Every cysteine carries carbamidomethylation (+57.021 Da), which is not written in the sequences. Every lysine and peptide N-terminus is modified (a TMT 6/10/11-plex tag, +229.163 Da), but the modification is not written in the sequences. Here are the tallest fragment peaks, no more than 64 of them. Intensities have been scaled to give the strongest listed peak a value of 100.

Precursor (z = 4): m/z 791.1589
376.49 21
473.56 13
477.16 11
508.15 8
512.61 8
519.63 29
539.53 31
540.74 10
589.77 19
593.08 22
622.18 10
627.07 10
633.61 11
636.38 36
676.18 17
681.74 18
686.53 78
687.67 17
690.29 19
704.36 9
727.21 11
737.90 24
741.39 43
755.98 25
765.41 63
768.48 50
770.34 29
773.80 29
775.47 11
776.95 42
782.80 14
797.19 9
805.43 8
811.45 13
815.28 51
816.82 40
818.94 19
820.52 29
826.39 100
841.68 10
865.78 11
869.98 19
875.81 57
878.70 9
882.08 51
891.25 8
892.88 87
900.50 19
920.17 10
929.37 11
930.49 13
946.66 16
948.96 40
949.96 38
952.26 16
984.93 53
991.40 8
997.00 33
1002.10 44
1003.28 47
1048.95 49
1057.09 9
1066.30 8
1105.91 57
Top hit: SSDKFCSPISSELAQNHEFYK (very high, 99%)
Formula: C132[13C]12H220N31[15N]3O43S | Mass error: -1.4 ppm | Explained intensity: 39% | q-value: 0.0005 | Species: Homo sapiens | Residues whose order the peaks leave open: S1-D3, K4-F5, C6-S7, P8-I9, S10-E12
Fragment matches:
376.49 21 y1
473.56 13 unknown
477.16 11 unknown
508.15 8 unknown
512.61 8 b5++
519.63 29 unknown
539.53 31 y2
540.74 10 unknown
589.77 19 unknown
593.08 22 unknown
622.18 10 unknown
627.07 10 unknown
633.61 11 y8++
636.38 36 unknown
676.18 17 unknown
681.74 18 unknown
686.53 78 y3
687.67 17 y3 13C
690.29 19 unknown
704.36 9 unknown
727.21 11 unknown
737.90 24 unknown
741.39 43 unknown
755.98 25 unknown
765.41 63 unknown
768.48 50 unknown
770.34 29 unknown
773.80 29 unknown
775.47 11 unknown
776.95 42 unknown
782.80 14 unknown
797.19 9 unknown
805.43 8 unknown
811.45 13 unknown
815.28 51 y4
816.82 40 unknown
818.94 19 unknown
820.52 29 unknown
826.39 100 b18+++
841.68 10 y12++
865.78 11 unknown
869.98 19 unknown
875.81 57 unknown
878.70 9 unknown
882.08 51 y18+++
891.25 8 unknown
892.88 87 b12++
900.50 19 unknown
920.17 10 unknown
929.37 11 unknown
930.49 13 unknown
946.66 16 y14++
948.96 40 b13++
949.96 38 unknown
952.26 16 unknown
984.93 53 b14++
991.40 8 unknown
997.00 33 unknown
1002.10 44 unknown
1003.28 47 unknown
1048.95 49 b15++
1057.09 9 unknown
1066.30 8 unknown
1105.91 57 b16++

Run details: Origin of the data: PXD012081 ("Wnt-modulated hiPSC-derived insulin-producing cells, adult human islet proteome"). Sampled organism(s): Homo sapiens. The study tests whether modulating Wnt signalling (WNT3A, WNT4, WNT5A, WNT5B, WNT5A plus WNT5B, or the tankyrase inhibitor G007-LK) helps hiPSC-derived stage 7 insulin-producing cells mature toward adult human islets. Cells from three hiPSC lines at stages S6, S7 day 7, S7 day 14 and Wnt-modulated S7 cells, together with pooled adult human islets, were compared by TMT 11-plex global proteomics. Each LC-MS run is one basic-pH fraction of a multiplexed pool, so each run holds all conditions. Sample conditions: run type: fraction series; material: hiPSC-derived pancreatic endocrine cells and adult pancreatic islets (mixed in TMT pool); extract: basic pH reversed-phase peptide fraction. The peptides come from proteins digested with trypsin. The measurements used Orbitrap Fusion as the mass spectrometer and CID for fragmentation. Low-resolution MS/MS; allow 0.5 m/z on fragment masses.